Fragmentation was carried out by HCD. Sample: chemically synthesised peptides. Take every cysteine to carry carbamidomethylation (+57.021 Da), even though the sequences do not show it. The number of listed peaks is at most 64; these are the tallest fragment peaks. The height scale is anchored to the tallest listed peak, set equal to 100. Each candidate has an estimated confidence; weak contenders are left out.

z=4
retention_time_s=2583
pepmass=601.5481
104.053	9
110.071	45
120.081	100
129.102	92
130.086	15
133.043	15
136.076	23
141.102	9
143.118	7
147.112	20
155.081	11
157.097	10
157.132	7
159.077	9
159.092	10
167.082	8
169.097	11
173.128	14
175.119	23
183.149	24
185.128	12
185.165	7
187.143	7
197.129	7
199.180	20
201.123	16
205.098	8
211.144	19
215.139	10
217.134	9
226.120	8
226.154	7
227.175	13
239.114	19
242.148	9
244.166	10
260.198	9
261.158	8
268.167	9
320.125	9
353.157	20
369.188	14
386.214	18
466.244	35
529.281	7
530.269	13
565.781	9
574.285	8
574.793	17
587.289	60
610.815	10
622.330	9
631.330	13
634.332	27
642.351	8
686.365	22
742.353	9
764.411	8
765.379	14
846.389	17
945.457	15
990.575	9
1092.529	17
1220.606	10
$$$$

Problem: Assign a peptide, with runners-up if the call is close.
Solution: THNLPAMFGDVKFVCVGGSPNR
Posterior probability: 0.99
Alternative assignments: none close

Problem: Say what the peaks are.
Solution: 104.053 [immonium M], 110.071 [immonium H], 120.081 [immonium F], 129.102 [internal-VG-CO], 133.043 [immonium C(cam)], 141.102 [internal-PA-CO], 157.097 [internal-VG], 169.097 [internal-PA], 175.119 [y1], 183.149 [internal-LP-CO], 205.098 [internal-FG], 211.144 [internal-LP], 239.114 [b2], 320.125 [internal-FGD], 353.157 [b3], 369.188 [y3-NH3], 386.214 [y3], 466.244 [b4], 530.269 [y5], 587.289 [y6], 610.815 [y11²⁺], 634.332 [b6], 686.365 [y7], 765.379 [b7], 846.389 [y8], 945.457 [y9], 1092.529 [y10]

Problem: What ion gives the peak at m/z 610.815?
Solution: What appears at m/z 610.815 is y11²⁺, namely the last 11 residues (KFVCVGGSPNR), charge 2+.

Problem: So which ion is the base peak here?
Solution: Identity of m/z 120.081: immonium F - the immonium ion of phenylalanine.